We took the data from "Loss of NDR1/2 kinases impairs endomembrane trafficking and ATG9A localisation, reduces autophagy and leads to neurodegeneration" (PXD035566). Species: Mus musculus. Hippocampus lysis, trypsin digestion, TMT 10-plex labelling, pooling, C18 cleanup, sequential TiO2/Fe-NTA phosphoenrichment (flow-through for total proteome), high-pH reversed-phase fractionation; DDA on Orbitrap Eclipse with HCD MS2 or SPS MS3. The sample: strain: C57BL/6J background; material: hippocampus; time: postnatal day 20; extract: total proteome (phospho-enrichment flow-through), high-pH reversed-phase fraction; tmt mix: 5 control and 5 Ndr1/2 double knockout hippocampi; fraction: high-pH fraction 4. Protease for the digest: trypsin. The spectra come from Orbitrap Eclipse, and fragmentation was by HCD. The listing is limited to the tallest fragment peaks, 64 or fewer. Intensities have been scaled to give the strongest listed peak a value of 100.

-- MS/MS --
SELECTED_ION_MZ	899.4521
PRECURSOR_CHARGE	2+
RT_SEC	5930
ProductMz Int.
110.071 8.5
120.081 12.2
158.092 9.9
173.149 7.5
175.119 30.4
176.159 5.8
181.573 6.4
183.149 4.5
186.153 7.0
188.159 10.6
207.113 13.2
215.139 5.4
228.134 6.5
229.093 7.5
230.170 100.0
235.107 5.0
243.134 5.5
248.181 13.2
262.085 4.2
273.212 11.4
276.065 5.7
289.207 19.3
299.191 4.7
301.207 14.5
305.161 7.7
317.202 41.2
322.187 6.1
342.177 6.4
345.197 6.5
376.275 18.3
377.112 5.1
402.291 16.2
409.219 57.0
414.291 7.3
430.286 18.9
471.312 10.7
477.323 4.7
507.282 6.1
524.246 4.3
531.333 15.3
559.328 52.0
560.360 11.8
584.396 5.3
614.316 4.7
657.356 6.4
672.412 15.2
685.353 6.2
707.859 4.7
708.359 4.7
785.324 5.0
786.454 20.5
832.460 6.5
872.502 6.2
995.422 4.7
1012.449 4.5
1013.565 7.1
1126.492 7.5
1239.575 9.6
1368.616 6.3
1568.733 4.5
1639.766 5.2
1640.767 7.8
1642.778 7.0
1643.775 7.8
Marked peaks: y1 +R = 175.12 | y2 +F = 322.19 | y3 +S = 409.22 | y4 +D = 524.25 | y6 +TC[Carbamidomethyl] = 785.32 | y8 +NI = 1012.45 | y9 +N = 1126.49 | y10 +I = 1239.58 | y11 +E = 1368.62 | b1 +[TMT6plex]-S = 317.20 | b2 +I = 430.29 | b3 +E = 559.33 | b4 +I = 672.41 | b5 +N = 786.45 | y1-NH3 = 158.09 | y2-NH3 = 305.16 | y8-NH3 = 995.42 | a1 = 289.21 | a2 = 402.29 | a3 = 531.33 | int. SF-CO = 207.11 | int. IT = 215.14 | int. IN = 228.13 | int. NN = 229.09 | int. SF = 235.11 | int. IE = 243.13 | int. TC[Carbamidomethyl] = 262.09 | int. C[Carbamidomethyl]D = 276.07 | int. INN = 342.18 | int. TC[Carbamidomethyl]D = 377.11 | imm. F = 120.08 | whole tag = 230.17
Candidates, best first:
1. [TMT6plex]-SIEINNITC[Carbamidomethyl]DSFR (very high, 99%)
Modifications: a TMT 6/10/11-plex tag on the N-terminus and carbamidomethylation on C9
Calculated mass: 1796.8930 Da
Mass error: -1.9 ppm
Explained intensity: 68%
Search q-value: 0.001
From protein: Phytanoyl-CoA hydroxylase-interacting protein (Phyhip, Q8K0S0)
Residues: 9-21
Neutral mass: 1796.890 Da
Residues whose order the peaks leave open: N6-I7, T8-C9